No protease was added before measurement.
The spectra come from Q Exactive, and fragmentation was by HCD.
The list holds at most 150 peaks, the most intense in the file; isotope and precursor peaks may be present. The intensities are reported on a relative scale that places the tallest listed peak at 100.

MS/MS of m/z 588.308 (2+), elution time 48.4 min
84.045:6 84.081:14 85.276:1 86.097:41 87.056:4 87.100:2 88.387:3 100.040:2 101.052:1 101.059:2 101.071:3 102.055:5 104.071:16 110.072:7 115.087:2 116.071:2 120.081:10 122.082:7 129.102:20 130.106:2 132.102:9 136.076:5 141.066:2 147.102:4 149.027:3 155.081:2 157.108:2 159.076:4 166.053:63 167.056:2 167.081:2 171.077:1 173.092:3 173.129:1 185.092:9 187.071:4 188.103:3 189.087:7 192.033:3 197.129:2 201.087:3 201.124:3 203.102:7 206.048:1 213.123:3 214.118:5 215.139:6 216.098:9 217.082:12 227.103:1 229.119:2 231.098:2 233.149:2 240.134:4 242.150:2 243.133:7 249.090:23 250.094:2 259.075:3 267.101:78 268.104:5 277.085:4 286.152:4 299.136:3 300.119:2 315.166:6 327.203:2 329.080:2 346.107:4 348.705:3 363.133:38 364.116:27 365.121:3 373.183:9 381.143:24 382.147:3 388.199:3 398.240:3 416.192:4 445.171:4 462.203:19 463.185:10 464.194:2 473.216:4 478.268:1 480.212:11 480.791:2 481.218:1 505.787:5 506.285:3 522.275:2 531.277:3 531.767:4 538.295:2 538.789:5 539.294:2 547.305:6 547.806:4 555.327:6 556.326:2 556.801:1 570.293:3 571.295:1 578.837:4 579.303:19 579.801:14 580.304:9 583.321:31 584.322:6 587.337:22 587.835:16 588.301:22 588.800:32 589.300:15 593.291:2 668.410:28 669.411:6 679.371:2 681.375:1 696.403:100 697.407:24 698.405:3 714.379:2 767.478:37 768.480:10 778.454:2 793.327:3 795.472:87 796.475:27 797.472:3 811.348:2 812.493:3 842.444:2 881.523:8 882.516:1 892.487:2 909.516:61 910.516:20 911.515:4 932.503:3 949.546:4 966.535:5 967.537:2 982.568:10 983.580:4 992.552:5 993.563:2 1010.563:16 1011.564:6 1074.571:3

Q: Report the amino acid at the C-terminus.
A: Methionine, M.

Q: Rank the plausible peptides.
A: RESPLIVNTM[Oxidation] 99%

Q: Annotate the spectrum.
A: 166.053 y1; 267.101 y2; 381.143 y3; 480.212 y4; 593.291 y5; 286.152 b2; 373.183 b3; 583.321 b5; 696.403 b6; 348.705 b6++; 795.472 b7; 398.240 b7++; 909.516 b8; 1010.563 b9; 505.787 b9++; 203.102 y2-CH4SO; 249.090 y2-H2O; 363.133 y3-H2O; 364.116 y3-NH3; 462.203 y4-H2O; 463.185 y4-NH3; 679.371 b6-NH3; 892.487 b8-NH3; 992.552 b9-H2O; 555.327 a5; 668.410 a6; 767.478 a7; 881.523 a8; 982.568 a9; 579.303 parent-H2O++; 167.081 internal SP-H2O; 185.092 internal SP; 188.103 internal NT-CO; 189.087 internal ES-CO; 214.118 internal VN; 216.098 internal NT; 217.082 internal ES; 315.166 internal VNT; 327.203 internal IVN; 84.045 E-H2O immonium; 86.097 L/I immonium; 87.056 N immonium; 102.055 E immonium; 87.100 L/I immonium isotope; 167.056 y1 isotope; 250.094 y2-H2O isotope; 268.104 y2 isotope; 365.121 y3-NH3 isotope; 382.147 y3 isotope; 481.218 y4 isotope; 506.285 b9++ isotope; 556.326 a5 isotope; 579.801 parent-H2O++ isotope; 580.304 parent-H2O++ 2nd isotope; 584.322 b5 isotope; 669.411 a6 isotope; 697.407 b6 isotope; 698.405 b6 2nd isotope; 768.480 a7 isotope; 796.475 b7 isotope; 797.472 b7 2nd isotope; 910.516 b8 isotope; 911.515 b8 2nd isotope; 983.580 a9 isotope; 993.563 b9-H2O isotope; 1011.564 b9 isotope

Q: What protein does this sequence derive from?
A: Polynucleotide 5'-hydroxyl-kinase NOL9 (NOL9, Q5SY16), residues 399 to 408.

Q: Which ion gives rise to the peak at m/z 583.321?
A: Ion b5 is the peak at m/z 583.321: the first 5 residues (RESPL), charge 1+.